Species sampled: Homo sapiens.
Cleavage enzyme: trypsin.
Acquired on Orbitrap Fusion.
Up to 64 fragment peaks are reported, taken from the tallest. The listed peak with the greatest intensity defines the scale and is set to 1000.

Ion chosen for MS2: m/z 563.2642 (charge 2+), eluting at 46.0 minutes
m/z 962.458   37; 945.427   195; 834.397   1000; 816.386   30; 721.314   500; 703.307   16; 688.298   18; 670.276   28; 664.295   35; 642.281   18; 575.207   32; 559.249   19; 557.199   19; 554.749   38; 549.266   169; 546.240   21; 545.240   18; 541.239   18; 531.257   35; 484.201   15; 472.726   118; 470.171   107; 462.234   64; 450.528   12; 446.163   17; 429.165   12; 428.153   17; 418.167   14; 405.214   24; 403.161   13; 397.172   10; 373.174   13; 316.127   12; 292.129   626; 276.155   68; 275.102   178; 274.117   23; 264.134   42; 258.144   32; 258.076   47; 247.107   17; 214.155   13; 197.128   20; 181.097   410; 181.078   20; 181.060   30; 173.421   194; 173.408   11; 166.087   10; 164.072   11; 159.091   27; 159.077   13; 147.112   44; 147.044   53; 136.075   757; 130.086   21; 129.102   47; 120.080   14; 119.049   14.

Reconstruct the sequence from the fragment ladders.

Precursor m/z 563.2642 at 2+ works out to 1124.514 Da neutral mass.

From a start of water plus a proton (19.018), the y ions read from the C-terminal end:
y1 147.112: +128.094 = K
y2 276.155: +129.043 = E
y4 549.266: +273.111 = possibly S + W (order not shown)
y6 721.314: +172.048 = possibly D + G (order not shown)
y7 834.397: +113.083 = L/I
y8 962.458: +128.061 = Q
What remains between the final y ion and the whole peptide (MH+)? 163.06 = Y

b fragments, read from the N-terminus, starting with one proton (1.007):
b2 292.129: +291.122 = possibly Q + Y (order not shown)
b3 405.214: +113.085 = L/I
b4 462.234: +57.020 = G
b6 664.295: +202.061 = possibly A + M, or D + S (order not shown)
How far from the last b ion to MH+ minus water? 443.22 = a gap (residues unknown)

The complement of y 549.266 lies 115.03 from b 462.234: D
The complement of y 549.266 lies 87.03 from b 664.295: S
The complement of y 276.155 lies 186.08 from b 664.295: W

matched_peptide = YQIGDSWEK; calculated_mass = 1124.514 Da. Telling L from I takes more than these masses.

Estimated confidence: 0.99
Peak identities: 129.102 = y1-H2O+, 130.086 = y1-NH3+, 136.075 = imm(Y), 147.112 = y1+, 159.091 = imm(W), 258.144 = y2-H2O+, 264.134 = a2+, 274.117 = b2-H2O+, 275.102 = b2-NH3+, 276.155 = y2+, 292.129 = b2+, 316.127 = WE internal, 373.174 = IGDS internal, 403.161 = SWE internal, 405.214 = b3+, 446.163 = GDSW internal, 462.234 = b4+, 472.726 = y8-H2O++, 531.257 = y4-H2O+, 549.266 = y4+, 554.749 = p-NH3++, 559.249 = b5-H2O+, 664.295 = b6+, 703.307 = y6-H2O+, 721.314 = y6+, 816.386 = y7-H2O+, 834.397 = y7+, 945.427 = y8-NH3+, 962.458 = y8+